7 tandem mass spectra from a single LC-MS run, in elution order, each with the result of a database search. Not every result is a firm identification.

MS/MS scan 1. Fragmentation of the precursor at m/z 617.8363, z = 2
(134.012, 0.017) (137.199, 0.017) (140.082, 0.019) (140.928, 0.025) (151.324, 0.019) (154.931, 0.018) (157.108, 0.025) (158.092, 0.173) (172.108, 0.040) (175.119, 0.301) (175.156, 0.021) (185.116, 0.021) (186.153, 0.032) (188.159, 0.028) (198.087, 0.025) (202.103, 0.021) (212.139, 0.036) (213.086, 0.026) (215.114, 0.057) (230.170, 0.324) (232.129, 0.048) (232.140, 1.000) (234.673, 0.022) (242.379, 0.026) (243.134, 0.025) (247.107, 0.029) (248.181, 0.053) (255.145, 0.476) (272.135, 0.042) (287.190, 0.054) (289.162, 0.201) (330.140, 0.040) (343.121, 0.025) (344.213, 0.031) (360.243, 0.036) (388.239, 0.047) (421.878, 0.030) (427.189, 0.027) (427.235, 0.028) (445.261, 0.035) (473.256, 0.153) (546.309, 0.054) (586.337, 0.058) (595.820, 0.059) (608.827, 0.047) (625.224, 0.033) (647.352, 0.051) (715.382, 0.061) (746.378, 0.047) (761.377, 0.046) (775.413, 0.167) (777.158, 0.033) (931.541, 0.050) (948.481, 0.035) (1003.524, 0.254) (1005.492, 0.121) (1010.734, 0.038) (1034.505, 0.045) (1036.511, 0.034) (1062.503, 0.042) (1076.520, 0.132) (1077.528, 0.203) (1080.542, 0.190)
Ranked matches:
1) (+229.16)-GTTGTQLN(+0.98)GR 0.90
Monoisotopic mass: 1233.6516 Da; Precursor mass error: +5.2 ppm; Source protein: Protein LSM14 homolog B (LSM14B, Q9BX40); Location: 179-188; Residues whose order the peaks leave open: L7-N8
Identified fragments: 157.108 = y1-H2O; 158.092 = y1-NH3; 175.119 = y1; 215.114 = y2-NH3; 230.170 = intact tag; 232.140 = y2; 287.190 = b1; 330.140 = y3-NH3; 360.243 = a2; 388.239 = b2; 546.309 = b4; 608.827 = precursor-H2O^2+; 647.352 = b5; 746.378 = y7; 775.413 = b6; 948.481 = y9; 1003.524 = b8

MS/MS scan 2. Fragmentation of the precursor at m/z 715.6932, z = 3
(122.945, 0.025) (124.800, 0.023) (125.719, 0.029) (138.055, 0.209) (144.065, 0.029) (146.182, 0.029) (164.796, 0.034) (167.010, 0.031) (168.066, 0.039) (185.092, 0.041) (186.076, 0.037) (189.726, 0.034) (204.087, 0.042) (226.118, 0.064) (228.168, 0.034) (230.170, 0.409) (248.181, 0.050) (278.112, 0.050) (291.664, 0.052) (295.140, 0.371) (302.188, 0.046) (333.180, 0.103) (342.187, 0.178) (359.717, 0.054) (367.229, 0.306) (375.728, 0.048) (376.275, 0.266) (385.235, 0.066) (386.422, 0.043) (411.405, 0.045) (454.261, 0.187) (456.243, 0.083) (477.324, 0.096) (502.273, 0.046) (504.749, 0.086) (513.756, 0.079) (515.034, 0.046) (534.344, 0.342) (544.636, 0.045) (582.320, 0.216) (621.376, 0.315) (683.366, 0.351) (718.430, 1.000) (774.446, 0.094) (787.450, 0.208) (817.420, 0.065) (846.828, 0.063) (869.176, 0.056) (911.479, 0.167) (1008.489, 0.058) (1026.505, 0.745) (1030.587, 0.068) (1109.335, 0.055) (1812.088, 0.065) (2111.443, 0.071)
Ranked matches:
1) (+229.16)-HSQTIDDP(+15.99)QC(+57.02)PSGTK(+229.16) 0.75
Identified fragments: 185.092 = PS internal; 230.170 = intact tag; 291.664 = b3^2+; 302.188 = y4-H2O^2+; 333.180 = b4-H2O^2+; 342.187 = b4^2+; 359.717 = y5^2+; 367.229 = b1; 376.275 = y1; 454.261 = b2; 456.243 = b6^2+; 477.324 = y2; 504.749 = b7-H2O^2+; 513.756 = b7^2+; 534.344 = y3; 582.320 = b3; 621.376 = y4; 683.366 = b4; 718.430 = y5; 911.479 = b6; 1008.489 = b7-H2O; 1026.505 = b7

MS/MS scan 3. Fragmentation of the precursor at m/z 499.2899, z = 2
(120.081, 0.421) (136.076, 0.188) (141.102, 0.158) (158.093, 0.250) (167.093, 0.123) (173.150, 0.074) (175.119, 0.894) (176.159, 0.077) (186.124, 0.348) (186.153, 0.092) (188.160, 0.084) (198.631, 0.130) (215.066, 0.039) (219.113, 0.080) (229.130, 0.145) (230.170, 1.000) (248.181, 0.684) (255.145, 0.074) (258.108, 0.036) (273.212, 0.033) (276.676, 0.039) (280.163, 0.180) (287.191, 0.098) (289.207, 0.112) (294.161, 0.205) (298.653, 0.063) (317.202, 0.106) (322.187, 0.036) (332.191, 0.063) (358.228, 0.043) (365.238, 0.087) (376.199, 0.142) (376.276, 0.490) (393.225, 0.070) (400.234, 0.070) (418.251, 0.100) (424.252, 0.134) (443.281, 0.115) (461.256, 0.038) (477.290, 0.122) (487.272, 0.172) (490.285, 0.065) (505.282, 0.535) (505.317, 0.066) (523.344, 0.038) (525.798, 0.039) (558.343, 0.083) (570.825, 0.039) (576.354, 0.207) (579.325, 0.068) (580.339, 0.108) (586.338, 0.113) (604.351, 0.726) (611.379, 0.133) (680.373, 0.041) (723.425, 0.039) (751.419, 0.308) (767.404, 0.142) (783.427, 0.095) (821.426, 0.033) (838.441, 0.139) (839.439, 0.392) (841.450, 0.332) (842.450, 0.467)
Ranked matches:
1) (+229.16)-STSVFAR as its M+1 isotope 0.99
Monoisotopic mass: 995.5603 Da; Source protein: von Willebrand factor (VWF, P04275); Location: 230-236; Residues whose order the peaks leave open: none
Identified fragments: 120.081 = imm F; 158.093 = y1-NH3; 175.119 = y1; 229.130 = y2-NH3; 230.170 = intact tag; 289.207 = a1; 317.202 = b1; 376.199 = y3-NH3; 393.225 = y3; 418.251 = b2; 477.290 = a3; 487.272 = b3-H2O; 505.282 = b3; 576.354 = a4; 579.325 = y5; 586.338 = b4-H2O; 604.351 = b4; 680.373 = y6; 723.425 = a5; 751.419 = b5

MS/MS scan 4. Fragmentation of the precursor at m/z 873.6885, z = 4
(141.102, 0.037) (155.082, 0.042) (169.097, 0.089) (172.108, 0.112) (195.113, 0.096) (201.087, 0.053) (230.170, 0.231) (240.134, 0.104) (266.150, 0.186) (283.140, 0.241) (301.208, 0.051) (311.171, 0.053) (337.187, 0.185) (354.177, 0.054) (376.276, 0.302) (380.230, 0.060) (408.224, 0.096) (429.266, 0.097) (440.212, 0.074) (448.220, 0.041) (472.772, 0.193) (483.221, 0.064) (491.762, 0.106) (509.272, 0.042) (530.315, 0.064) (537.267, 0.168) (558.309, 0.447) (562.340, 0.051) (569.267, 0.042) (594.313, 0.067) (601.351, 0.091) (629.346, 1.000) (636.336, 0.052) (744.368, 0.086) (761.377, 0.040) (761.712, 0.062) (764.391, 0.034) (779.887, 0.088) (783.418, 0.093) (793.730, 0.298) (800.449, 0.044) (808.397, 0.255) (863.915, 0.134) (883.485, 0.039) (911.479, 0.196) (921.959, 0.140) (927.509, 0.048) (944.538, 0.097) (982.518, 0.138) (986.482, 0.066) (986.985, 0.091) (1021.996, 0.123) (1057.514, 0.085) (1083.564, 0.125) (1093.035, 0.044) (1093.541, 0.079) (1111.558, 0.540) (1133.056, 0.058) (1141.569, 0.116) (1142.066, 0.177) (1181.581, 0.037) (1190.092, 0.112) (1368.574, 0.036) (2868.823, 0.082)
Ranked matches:
1) (+229.16)-AQEAPGQAEPPAAAEVQGAGNENEPREADK(+229.16) as its M+2 isotope 0.99
Monoisotopic mass: 3488.7174 Da; Source protein: Na(+)/H(+) exchange regulatory cofactor NHE-RF1 (NHERF1, O14745); Location: 113-142; Residues whose order the peaks leave open: P5-G6, V16-Q17, G20-E22, N23-E24, P25-E27, A28-D29
Identified fragments: 141.102 = AP-CO internal; 155.082 = PG internal; 169.097 = AP internal; 195.113 = PP internal; 201.087 = EA internal; 230.170 = intact tag; 240.134 = PAA internal; 266.150 = PPA internal; 283.140 = PGQ internal; 301.208 = b1; 311.171 = PAAA internal; 337.187 = y4-H2O^2+; 354.177 = APGQ internal; 376.276 = y1; 408.224 = PPAAA internal; 429.266 = b2; 440.212 = PAAAE internal; 472.772 = y6^2+; 483.221 = PGQAE internal; 530.315 = a3; 537.267 = PPAAAE internal; 558.309 = b3; 562.340 = y3; 569.267 = PREAD internal; 594.313 = y8^2+; 601.351 = a4; 629.346 = b4; 744.368 = y11^2+; 761.377 = y20^3+; 761.712 = y20^3+ M+1; 779.887 = y12^2+; 783.418 = b6; 793.730 = y21^3+; 808.397 = y13^2+; 863.915 = y14-NH3^2+; 883.485 = a7; 911.479 = b7; 921.959 = y15^2+; 927.509 = y6-NH3; 944.538 = y6; 982.518 = b8; 986.482 = y16^2+; 986.985 = y16^2+ M+1; 1021.996 = y17^2+; 1057.514 = y18^2+; 1083.564 = a9; 1093.035 = y19^2+; 1093.541 = b9-H2O; 1111.558 = b9; 1133.056 = y20-NH3^2+; 1141.569 = y20^2+; 1142.066 = y20^2+ M+1; 1181.581 = y21-NH3^2+; 1190.092 = y21^2+

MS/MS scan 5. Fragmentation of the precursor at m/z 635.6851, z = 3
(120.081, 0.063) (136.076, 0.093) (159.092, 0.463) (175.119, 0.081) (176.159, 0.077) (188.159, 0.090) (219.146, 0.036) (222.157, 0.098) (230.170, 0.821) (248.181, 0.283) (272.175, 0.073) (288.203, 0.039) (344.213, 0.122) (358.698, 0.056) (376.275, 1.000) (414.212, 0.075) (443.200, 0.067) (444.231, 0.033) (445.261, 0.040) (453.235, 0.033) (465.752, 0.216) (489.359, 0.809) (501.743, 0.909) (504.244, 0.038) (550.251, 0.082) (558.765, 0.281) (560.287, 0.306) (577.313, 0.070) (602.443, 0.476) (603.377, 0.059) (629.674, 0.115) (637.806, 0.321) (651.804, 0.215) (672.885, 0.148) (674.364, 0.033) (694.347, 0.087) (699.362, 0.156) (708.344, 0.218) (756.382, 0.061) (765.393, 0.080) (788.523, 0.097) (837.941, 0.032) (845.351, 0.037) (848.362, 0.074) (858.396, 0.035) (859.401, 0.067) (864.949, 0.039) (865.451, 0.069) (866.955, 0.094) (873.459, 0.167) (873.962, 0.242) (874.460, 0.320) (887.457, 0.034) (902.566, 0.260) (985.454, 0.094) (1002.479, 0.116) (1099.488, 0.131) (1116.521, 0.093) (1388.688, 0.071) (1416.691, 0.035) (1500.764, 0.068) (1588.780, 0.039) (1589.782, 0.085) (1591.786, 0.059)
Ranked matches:
1) (+229.16)-NTDRGNDNWLIK(+229.16) as its M+1 isotope 0.99
Monoisotopic mass: 1903.0318 Da; Source protein: Phosphatidylinositol 4-kinase type 2-alpha (PI4K2A, Q9BTU6); Location: 306-317; Residues whose order the peaks leave open: G5-N6
Identified fragments: 159.092 = imm W; 230.170 = intact tag; 344.213 = b1; 358.698 = b4^2+; 376.275 = y1; 414.212 = NWL internal; 443.200 = DRGN internal; 444.231 = b6^2+; 445.261 = b2; 489.359 = y2; 501.743 = b7^2+; 550.251 = b8-NH3^2+; 558.765 = b8^2+; 560.287 = b3; 602.443 = y3; 629.674 = precursor-NH3^3+; 651.804 = b9^2+; 672.885 = y9^2+; 699.362 = b4-NH3; 708.344 = b10^2+; 756.382 = b5-NH3; 788.523 = y4; 887.457 = b6; 902.566 = y5; 985.454 = b7-NH3; 1002.479 = b7; 1099.488 = b8-NH3; 1116.521 = b8

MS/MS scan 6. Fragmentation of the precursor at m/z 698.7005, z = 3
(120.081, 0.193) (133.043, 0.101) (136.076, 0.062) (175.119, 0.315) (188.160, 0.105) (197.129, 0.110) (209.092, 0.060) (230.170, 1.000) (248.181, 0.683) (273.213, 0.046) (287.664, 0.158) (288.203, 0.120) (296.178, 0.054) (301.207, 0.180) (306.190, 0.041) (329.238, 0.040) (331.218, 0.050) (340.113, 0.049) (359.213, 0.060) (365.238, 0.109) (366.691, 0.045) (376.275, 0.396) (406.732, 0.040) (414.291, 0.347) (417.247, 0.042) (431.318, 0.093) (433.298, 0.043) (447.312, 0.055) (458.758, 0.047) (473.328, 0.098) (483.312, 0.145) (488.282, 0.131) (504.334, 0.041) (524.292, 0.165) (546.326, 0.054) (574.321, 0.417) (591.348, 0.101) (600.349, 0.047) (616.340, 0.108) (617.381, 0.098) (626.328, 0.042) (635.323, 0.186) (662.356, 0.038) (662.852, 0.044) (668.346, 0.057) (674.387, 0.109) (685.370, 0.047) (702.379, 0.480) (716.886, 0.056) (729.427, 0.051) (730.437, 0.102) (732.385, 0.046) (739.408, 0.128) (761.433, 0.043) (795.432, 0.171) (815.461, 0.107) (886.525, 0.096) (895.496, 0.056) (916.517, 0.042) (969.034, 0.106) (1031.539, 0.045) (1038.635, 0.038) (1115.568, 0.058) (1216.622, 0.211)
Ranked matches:
1) (+229.16)-ALC(+57.02)RITDGTM(+15.99)LQAIER as its M+1 isotope 0.80
2) (+229.16)-ALC(+57.02)RITDGTM(+15.99)LQ(+0.98)AIER 0.05
A deamidated peptide is hard to tell from a heavier isotope of the unmodified one.
Source protein: Coatomer subunit gamma-2 (COPG2, Q9UBF2); Location: 127-142
Identified fragments, taking the likeliest candidate: 133.043 = imm C(cam); 175.119 = y1; 230.170 = intact tag; 273.213 = a1; 301.207 = b1; 414.291 = b2; 417.247 = y3; 488.282 = y4; 546.326 = a3; 574.321 = b3; 616.340 = y5; 729.427 = y6; 730.437 = y6 M+1

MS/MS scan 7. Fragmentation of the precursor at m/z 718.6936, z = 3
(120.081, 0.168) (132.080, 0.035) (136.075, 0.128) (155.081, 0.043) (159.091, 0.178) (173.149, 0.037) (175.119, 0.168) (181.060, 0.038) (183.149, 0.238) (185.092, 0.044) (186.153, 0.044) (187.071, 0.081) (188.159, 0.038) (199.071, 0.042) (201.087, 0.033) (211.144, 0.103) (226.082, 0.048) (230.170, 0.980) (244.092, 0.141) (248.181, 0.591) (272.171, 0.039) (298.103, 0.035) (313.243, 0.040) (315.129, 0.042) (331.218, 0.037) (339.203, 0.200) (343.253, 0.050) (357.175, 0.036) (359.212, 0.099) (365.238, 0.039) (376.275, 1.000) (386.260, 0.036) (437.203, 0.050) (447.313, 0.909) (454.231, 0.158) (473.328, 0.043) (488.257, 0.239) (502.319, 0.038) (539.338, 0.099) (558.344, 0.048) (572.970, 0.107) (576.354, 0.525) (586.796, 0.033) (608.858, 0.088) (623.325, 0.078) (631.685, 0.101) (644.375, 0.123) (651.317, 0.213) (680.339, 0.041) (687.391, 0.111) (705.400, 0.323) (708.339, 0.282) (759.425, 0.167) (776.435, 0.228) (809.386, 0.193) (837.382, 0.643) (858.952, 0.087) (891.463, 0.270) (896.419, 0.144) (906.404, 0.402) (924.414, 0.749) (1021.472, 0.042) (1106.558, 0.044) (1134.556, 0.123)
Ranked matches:
1) (+229.16)-EEYGESPLQDAEEAK(+229.16) as its M+1 isotope 0.99
Monoisotopic mass: 2152.0578 Da; Source protein: Dual specificity protein phosphatase 22 (DUSP22, Q9NRW4); Location: 152-166; Residues whose order the peaks leave open: none
Identified fragments: 136.075 = imm Y; 183.149 = PL-CO internal; 185.092 = SP internal; 187.071 = GE internal; 201.087 = AE internal; 211.144 = PL internal; 230.170 = intact tag; 244.092 = QD internal; 315.129 = QDA internal; 331.218 = a1; 339.203 = PLQ internal; 357.175 = LQD internal; 359.212 = b1; 376.275 = y1; 447.313 = y2; 454.231 = PLQD internal; 488.257 = b2; 558.344 = y3-H2O; 576.354 = y3; 623.325 = a3; 651.317 = b3; 687.391 = y4-H2O; 705.400 = y4; 708.339 = b4; 776.435 = y5; 809.386 = a5; 837.382 = b5; 891.463 = y6; 896.419 = a6; 906.404 = b6-H2O; 924.414 = b6; 1021.472 = b7; 1106.558 = a8; 1134.556 = b8

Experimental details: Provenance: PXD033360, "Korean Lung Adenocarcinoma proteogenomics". Biological source: Homo sapiens. Recorded for this sample: material: lung tissue; clinical group: never-smoker lung adenocarcinoma without EGFR or ALK alteration; extract: tryptic peptides, high-pH reversed-phase fraction, global proteome; fraction: 22. Proteolysis was carried out with trypsin. Instrument and fragmentation method: Q Exactive, HCD.